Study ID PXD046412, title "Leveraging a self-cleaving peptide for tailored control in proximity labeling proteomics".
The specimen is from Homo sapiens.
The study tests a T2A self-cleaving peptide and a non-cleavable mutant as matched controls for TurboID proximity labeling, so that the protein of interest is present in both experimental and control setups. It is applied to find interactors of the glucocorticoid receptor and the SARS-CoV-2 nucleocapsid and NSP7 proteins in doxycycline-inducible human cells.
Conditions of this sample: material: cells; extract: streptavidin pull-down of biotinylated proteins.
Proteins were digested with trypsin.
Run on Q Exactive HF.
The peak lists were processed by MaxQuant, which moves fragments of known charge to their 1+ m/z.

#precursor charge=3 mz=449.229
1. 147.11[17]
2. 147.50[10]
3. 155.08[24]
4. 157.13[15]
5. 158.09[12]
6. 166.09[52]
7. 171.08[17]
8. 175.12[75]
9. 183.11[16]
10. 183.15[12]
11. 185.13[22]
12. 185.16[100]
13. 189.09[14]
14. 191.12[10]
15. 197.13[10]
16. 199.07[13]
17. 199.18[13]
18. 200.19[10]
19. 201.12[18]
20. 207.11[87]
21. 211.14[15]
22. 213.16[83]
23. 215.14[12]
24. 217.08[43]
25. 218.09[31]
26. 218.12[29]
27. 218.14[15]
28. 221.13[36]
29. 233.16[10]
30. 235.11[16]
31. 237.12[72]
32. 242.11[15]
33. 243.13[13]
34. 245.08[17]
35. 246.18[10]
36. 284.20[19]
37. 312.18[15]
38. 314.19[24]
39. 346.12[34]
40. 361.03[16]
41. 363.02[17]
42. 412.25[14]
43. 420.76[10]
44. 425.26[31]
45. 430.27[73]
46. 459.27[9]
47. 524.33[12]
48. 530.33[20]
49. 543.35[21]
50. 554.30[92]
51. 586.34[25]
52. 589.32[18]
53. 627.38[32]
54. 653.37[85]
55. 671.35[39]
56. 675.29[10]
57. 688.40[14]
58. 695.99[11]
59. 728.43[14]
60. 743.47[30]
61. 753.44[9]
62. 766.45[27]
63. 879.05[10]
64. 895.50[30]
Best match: AYTDELVELHR
P(correct): 99%
Mods: none
Share of listed intensity explained: 30%
Bonds covered: 8 of 10
Source protein: Protein ENL (MLLT1, Q03111)
Taxon: Homo sapiens
Measured neutral mass: 1344.665 Da
Annotated peaks:
1. 147.11[17] ?
2. 147.50[10] ?
3. 155.08[24] ?
4. 157.13[15] ?
5. 158.09[12] y1-NH3
6. 166.09[52] ?
7. 171.08[17] ?
8. 175.12[75] y1
9. 183.11[16] ?
10. 183.15[12] ?
11. 185.13[22] ?
12. 185.16[100] ?
13. 189.09[14] ?
14. 191.12[10] ?
15. 197.13[10] ?
16. 199.07[13] ?
17. 199.18[13] ?
18. 200.19[10] ?
19. 201.12[18] ?
20. 207.11[87] a2
21. 211.14[15] ?
22. 213.16[83] ?
23. 215.14[12] ?
24. 217.08[43] ?
25. 218.09[31] ?
26. 218.12[29] ?
27. 218.14[15] ?
28. 221.13[36] ?
29. 233.16[10] ?
30. 235.11[16] b2
31. 237.12[72] ?
32. 242.11[15] ?
33. 243.13[13] ?
34. 245.08[17] ?
35. 246.18[10] ?
36. 284.20[19] ?
37. 312.18[15] y2
38. 314.19[24] ?
39. 346.12[34] internal TDE
40. 361.03[16] ?
41. 363.02[17] ?
42. 412.25[14] ?
43. 420.76[10] ?
44. 425.26[31] y3
45. 430.27[73] ?
46. 459.27[9] ?
47. 524.33[12] ?
48. 530.33[20] ?
49. 543.35[21] ?
50. 554.30[92] y4
51. 586.34[25] ?
52. 589.32[18] ?
53. 627.38[32] ?
54. 653.37[85] y5
55. 671.35[39] ?
56. 675.29[10] b6-H2O
57. 688.40[14] ?
58. 695.99[11] ?
59. 728.43[14] ?
60. 743.47[30] ?
61. 753.44[9] ?
62. 766.45[27] y6
63. 879.05[10] ?
64. 895.50[30] y7